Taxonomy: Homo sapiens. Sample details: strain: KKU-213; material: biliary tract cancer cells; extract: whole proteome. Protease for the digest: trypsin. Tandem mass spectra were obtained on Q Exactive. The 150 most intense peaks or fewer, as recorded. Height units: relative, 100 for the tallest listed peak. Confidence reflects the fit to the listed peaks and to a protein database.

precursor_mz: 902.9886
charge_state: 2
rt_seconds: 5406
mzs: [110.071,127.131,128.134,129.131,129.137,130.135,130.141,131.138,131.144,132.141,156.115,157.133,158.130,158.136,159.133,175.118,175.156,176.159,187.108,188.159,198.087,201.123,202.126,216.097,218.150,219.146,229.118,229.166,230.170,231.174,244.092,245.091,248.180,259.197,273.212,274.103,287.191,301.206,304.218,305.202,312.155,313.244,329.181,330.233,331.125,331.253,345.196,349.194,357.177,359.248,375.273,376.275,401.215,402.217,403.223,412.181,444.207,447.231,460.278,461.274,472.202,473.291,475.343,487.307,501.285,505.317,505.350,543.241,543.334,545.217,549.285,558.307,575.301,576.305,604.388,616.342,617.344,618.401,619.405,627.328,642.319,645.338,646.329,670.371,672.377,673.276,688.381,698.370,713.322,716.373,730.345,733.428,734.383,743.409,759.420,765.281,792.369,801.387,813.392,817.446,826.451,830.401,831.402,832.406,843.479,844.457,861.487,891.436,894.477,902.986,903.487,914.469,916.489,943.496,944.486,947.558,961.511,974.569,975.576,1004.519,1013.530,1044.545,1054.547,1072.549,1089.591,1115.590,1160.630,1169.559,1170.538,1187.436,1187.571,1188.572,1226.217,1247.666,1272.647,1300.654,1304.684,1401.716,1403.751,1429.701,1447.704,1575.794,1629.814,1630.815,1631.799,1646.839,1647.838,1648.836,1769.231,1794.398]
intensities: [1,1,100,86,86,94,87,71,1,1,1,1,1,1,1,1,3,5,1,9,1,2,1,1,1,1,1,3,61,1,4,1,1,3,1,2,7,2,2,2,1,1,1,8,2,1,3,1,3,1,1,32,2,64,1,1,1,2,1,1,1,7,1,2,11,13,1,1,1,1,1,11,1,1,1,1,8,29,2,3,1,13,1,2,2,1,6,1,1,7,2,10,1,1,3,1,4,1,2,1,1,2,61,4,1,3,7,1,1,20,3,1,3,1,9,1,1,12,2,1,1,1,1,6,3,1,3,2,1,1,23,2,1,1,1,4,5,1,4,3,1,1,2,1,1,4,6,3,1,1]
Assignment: [+229.1629]-GDVGSADIQDLEK[+229.1629]
Match probability: 99%
Other possibilities: nothing close
Modifications: a TMT 6/10/11-plex tag on the N-terminus and a TMT 6/10/11-plex tag on K13
Elemental formula: C71[13C]8H131N17[15N]2O28
Precursor mass error: +0.4 ppm
Matched intensity: 89%
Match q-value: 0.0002
Protein match: Signal recognition particle receptor subunit beta (SRPRB, Q9Y5M8)
Position in protein: 253-265
Taxon: Homo sapiens
Assignments: [(128.134, "tag reporter"), (130.135, "tag reporter"), (130.141, "tag reporter"), (129.137, "tag reporter"), (129.131, "tag reporter"), (131.138, "tag reporter"), (402.217, "b2"), (230.170, "cleaved tag"), (831.402, "b7"), (376.275, "y1"), (618.401, "y3"), (1187.571, "b10"), (902.986, "parent^2"), (505.317, "y2"), (645.338, "b5"), (974.569, "y6"), (501.285, "b3"), (558.307, "b4"), (733.428, "y4"), (944.486, "b8"), (617.344, "a5"), (287.191, "b1"), (716.373, "b6"), (473.291, "a3"), (861.487, "y5"), (1072.549, "b9"), (688.381, "a6"), (1304.684, "y10"), (832.406, "b7 isotope"), (1403.751, "y11"), (244.092, "int QD"), (1300.654, "b11"), (627.328, "b5-18"), (1429.701, "b12"), (357.177, "int DIQ"), (844.457, "y5-17"), (1160.630, "y8"), (1089.591, "y7"), (903.487, "parent^2 isotope"), (259.197, "a1"), (916.489, "a8"), (331.125, "int GSAD"), (487.307, "y2-18"), (1188.572, "b10 isotope"), (813.392, "b7-18"), (619.405, "y3 isotope"), (1169.559, "b10-18"), (274.103, "int SAD"), (201.123, "int DI-28"), (975.576, "y6 isotope"), (132.141, "tag reporter isotope"), (1247.666, "y9"), (843.479, "y5-18"), (403.223, "b2 isotope"), (198.087, "int GSA-18"), (229.118, "int DI"), (1044.545, "a9"), (698.370, "b6-18"), (472.202, "int DIQD"), (1170.538, "b10-17"), (127.131, "tag reporter"), (216.097, "int GSA"), (359.248, "y1-17"), (231.174, "cleaved tag isotope"), (894.477, "parent-17^2"), (131.144, "tag reporter")]